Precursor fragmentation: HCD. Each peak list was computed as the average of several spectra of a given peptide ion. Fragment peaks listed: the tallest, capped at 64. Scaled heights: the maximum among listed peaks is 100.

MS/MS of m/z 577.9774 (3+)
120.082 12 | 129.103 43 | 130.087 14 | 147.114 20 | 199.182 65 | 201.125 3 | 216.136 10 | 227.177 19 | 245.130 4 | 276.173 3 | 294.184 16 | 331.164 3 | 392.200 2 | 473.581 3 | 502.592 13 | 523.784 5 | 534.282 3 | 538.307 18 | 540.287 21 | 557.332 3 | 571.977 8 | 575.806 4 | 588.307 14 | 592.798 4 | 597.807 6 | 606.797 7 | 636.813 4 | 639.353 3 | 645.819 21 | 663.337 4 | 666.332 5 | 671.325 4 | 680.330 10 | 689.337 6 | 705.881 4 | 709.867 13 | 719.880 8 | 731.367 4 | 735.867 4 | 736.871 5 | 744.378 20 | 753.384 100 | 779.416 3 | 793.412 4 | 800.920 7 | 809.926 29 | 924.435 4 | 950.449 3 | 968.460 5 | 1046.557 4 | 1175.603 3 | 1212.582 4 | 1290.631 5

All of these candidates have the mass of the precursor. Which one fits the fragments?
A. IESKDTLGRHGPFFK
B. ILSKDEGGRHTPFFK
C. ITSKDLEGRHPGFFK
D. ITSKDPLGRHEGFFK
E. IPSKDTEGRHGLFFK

Best fit: B
Matched b and y ions: 7 for A, 17 for B, 5 for C, 5 for D and 5 for E.

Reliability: secure
Fragment matches:
ion	m/z
imm(F)	120.08
y1-H2O	129.10
y1-NH3	130.09
y1	147.11
a2	199.18
int LS	201.13
int SK	216.14
b2	227.18
int PF	245.13
y2-H2O	276.17
y2	294.18
int SKD	331.16
b8-NH3^2+	392.20
y12^3+	473.58
y13^3+	502.59
y9^2+	523.78
y4	538.31
y14^3+	540.29
b5	557.33
parent-H2O^3+	571.98
y10^2+	588.31
y11-H2O^2+	636.81
y5	639.35
y11^2+	645.82
y12^2+	709.87
b13^2+	719.88
y13-H2O^2+	744.38
y13^2+	753.38
b14^2+	793.41
y14-H2O^2+	800.92
y14^2+	809.93
y9	1046.56
y10	1175.60
y11	1290.63